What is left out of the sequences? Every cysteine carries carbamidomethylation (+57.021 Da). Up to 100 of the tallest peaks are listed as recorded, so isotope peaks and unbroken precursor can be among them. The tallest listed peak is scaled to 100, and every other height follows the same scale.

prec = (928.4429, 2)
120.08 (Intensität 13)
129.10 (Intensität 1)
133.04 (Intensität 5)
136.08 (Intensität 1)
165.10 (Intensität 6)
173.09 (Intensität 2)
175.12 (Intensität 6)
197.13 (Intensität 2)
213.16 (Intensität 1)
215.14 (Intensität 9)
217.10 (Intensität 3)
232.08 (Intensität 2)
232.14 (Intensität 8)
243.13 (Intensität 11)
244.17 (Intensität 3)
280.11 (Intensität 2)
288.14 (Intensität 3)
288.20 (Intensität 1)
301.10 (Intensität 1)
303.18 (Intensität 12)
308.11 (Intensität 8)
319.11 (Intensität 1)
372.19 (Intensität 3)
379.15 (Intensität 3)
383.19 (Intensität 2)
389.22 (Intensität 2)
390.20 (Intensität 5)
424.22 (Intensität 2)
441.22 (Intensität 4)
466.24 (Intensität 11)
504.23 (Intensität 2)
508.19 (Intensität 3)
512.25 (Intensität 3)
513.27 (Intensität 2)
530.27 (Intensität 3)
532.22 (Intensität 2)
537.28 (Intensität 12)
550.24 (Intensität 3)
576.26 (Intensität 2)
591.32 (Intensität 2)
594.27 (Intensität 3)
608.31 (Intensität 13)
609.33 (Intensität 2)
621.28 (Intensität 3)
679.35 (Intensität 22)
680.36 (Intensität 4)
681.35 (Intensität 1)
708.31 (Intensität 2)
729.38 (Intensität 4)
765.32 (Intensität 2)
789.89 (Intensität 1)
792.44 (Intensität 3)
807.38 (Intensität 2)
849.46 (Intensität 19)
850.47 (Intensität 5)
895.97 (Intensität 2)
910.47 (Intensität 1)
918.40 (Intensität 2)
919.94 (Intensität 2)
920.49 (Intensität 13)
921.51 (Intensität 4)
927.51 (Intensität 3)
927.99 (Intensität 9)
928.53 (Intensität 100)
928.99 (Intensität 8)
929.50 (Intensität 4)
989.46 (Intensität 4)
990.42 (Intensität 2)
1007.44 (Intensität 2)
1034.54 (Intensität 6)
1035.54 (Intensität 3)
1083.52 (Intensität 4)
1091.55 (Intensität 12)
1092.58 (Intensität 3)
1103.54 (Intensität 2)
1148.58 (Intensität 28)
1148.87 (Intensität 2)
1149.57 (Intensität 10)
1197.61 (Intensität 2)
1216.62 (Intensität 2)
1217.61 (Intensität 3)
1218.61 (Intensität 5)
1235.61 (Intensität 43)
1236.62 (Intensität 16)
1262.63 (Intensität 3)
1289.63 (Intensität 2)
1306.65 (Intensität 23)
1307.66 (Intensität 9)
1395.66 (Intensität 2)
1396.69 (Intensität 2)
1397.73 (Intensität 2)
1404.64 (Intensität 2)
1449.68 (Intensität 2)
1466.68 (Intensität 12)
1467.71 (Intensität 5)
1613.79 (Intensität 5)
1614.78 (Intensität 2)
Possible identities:
1. EIFCASGGNAGIAAAYAGR, probability 0.99
PTMs: only the fixed ones
Monoisotopic mass: 1854.8683 Da
Intensity explained: 61%
Bond coverage: 17 of 18
Neutral mass: 1854.871 Da
Residues the ladder does not order: E1-I2
Peak assignments: y1 (175.12), y2 (232.14), y3 (303.18), y4 (466.24), y5 (537.28), y6 (608.31), y7 (679.35), y8 (792.44), y9 (849.46), y10 (920.49), y11 (1034.54), y12 (1091.55), y13 (1148.58), y14 (1235.61), y15 (1306.65), y16 (1466.68), y17^2 (807.38), b2 (243.13), b3 (390.20), b4 (550.24), b5 (621.28), b6 (708.31), b7 (765.32), b10 (1007.44), y14-H2O (1217.61), y14-NH3 (1218.61), y15-NH3 (1289.63), b3-H2O (372.19), b4-H2O (532.22), a2 (215.14), parent-NH3^2 (919.94), internal CA (232.08), internal FC-CO (280.11), internal CAS-H2O (301.10), internal FC (308.11), internal CAS (319.11), internal FCA (379.15), imm. F (120.08), imm. C(cam) (133.04), imm. Y (136.08), y7+i (680.36), y11+i (1035.54), y13+i (1149.57), y14+i (1236.62), y15+i (1307.66)

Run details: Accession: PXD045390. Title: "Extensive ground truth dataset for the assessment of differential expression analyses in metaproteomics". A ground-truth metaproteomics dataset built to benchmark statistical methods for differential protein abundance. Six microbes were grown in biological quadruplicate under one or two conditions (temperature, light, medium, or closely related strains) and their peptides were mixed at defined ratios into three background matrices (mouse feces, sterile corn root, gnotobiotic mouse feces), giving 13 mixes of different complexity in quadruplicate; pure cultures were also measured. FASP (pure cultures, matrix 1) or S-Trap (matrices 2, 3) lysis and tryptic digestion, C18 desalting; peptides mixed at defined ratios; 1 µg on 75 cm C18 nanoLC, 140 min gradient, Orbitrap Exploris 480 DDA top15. The sample was digested using trypsin. Which instrument and fragmentation? Orbitrap Exploris 480 and HCD.